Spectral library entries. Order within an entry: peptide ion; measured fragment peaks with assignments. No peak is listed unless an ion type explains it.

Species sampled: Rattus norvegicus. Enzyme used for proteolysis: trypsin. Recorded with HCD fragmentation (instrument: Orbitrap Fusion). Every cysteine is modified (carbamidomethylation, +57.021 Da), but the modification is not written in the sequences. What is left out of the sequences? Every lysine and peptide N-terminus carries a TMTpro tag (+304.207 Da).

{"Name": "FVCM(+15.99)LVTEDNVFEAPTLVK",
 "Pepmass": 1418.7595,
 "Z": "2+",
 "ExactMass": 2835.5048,
 "peaks": [[305.2144, 25, "tag ion"], [312.1918, 7, "internal-PTL"], [421.1575, 5, "internal-CM(+15.99)L"], [424.2880, 23, "a1"], [451.3200, 100, "y1"], [452.2829, 63, "b1"], [523.3567, 10, "a2"], [550.3885, 36, "y2"], [551.3514, 37, "b2"], [663.4725, 22, "y3"], [683.3871, 5, "a3"], [711.3823, 26, "b3"], [764.5199, 6, "y4"], [794.4193, 23, "b4-CH4SO"], [843.5621, 5, "y5-H2O"], [858.4179, 18, "b4"], [861.5731, 82, "y5"], [907.5033, 29, "b5-CH4SO"], [932.6099, 33, "y6"], [943.5065, 8, "a5"], [971.5010, 21, "b5"], [1006.5720, 27, "b6-CH4SO"], [1061.6542, 6, "y7"], [1070.5695, 24, "b6"], [1208.7209, 12, "y8"], [1351.6893, 5, "b9-CH4SO"], [1386.7603, 5, "prec-CH4SO++"], [1465.7316, 7, "b10-CH4SO"]]}
Certainty: very strong

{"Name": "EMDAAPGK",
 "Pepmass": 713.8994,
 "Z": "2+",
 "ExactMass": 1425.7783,
 "peaks": [[305.2145, 59, "tag ion"], [406.2623, 15, "a1"], [434.2572, 32, "b1"], [451.3202, 68, "y1"], [605.3943, 100, "y3"], [676.4315, 23, "y4"], [680.3246, 47, "b3"], [747.4682, 16, "y5"], [751.3619, 31, "b4"], [794.4033, 11, "a5"], [822.3985, 57, "b5"]]}
Certainty: very strong